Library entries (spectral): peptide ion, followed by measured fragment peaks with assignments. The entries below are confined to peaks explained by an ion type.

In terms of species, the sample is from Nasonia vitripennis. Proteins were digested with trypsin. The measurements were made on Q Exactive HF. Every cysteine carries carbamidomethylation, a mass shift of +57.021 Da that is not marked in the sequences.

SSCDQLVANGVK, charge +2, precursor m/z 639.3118
(101.071, 35) = imm(Q)
(129.102, 70) = y1-H2O
(130.086, 84) = y1-NH3
(133.043, 707) = imm(C(cam))
(147.076, 258) = a2
(147.112, 224) = y1
(157.060, 27) = b2-H2O
(175.071, 242) = b2
(230.059, 73) = internal SC-H2O
(244.092, 65) = internal DQ
(246.179, 40) = y2
(248.070, 126) = internal SC
(276.064, 295) = internal CD
(303.202, 223) = y3
(317.091, 307) = b3-H2O
(335.101, 68) = b3
(342.177, 31) = internal VANG
(357.176, 41) = internal DQL
(363.096, 33) = internal SCD
(400.219, 24) = y4-NH3
(404.122, 344) = internal CDQ
(417.245, 301) = y4
(432.118, 67) = b4-H2O
(450.128, 112) = b4
(471.255, 79) = y5-NH3
(488.282, 999) = y5
(517.207, 96) = internal CDQL
(543.272, 28) = y10-H2O++
(543.767, 69) = y10-NH3++
(552.279, 118) = y10++
(560.175, 39) = b5-H2O
(561.162, 34) = b5-NH3
(570.324, 28) = y6-NH3
(578.185, 68) = b5
(587.350, 892) = y6
(630.307, 35) = precursor-H2O++
(673.257, 70) = b6-H2O
(674.247, 29) = b6-NH3
(691.270, 82) = b6
(700.434, 690) = y7
(811.464, 245) = y8-NH3
(828.492, 331) = y8
(926.490, 100) = y9-NH3
(943.519, 706) = y9
(1086.526, 25) = y10-NH3
(1103.547, 228) = y10
Certainty: firm

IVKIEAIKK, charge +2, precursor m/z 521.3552
(84.081, 225) = imm(K-NH3)
(86.097, 523) = imm(L/I)
(101.108, 17) = imm(K)
(129.102, 999) = y1-H2O
(130.086, 113) = y1-NH3
(147.112, 270) = y1
(185.165, 725) = a2
(213.159, 231) = b2
(228.171, 70) = internal VK
(242.186, 32) = internal KI
(257.197, 13) = y2-H2O
(275.207, 116) = y2
(314.170, 73) = internal IEA
(341.255, 33) = b3
(388.290, 16) = y3
(406.273, 43) = y7-H2O++
(406.767, 71) = y7-NH3++
(415.278, 476) = y7++
(427.256, 53) = internal IEAI
(454.338, 57) = b4
(459.327, 89) = y4
(464.812, 186) = y8++
(570.360, 12) = y5-H2O
(583.382, 14) = b5
(588.370, 175) = y5
(654.418, 57) = b6
(683.444, 100) = y6-H2O
(701.454, 365) = y6
(767.507, 48) = b7
(811.543, 16) = y7-H2O
(829.549, 562) = y7
(928.625, 62) = y8
Certainty: firm

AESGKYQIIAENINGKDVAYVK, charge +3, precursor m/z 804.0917
(173.092, 388) = a2
(186.123, 234) = internal GK
(201.087, 476) = b2
(246.181, 388) = y2
(273.155, 258) = internal SGK
(315.128, 185) = internal AEN
(409.244, 206) = y3
(480.282, 197) = y4
(497.275, 193) = y9++
(531.284, 202) = b10++
(579.350, 256) = y5
(610.837, 193) = y11++
(636.300, 239) = b6
(694.377, 256) = y6
(710.879, 171) = y13++
(737.399, 300) = y20+++
(767.420, 206) = y14++
(798.423, 283) = precursor-NH3+++
(823.958, 183) = y15++
(859.427, 264) = b8-H2O
(877.441, 999) = b8
(879.485, 552) = y8
(916.464, 169) = b17++
(969.525, 323) = y17++
(990.524, 616) = b9
(993.537, 985) = y9
(1001.517, 173) = b19++
(1061.562, 272) = b10
(1105.593, 248) = y20++
(1106.610, 403) = y10
(1190.592, 354) = b11
(1220.663, 269) = y11
(1304.653, 259) = b12
(1349.695, 172) = y12
(1420.746, 287) = y13
Certainty: firm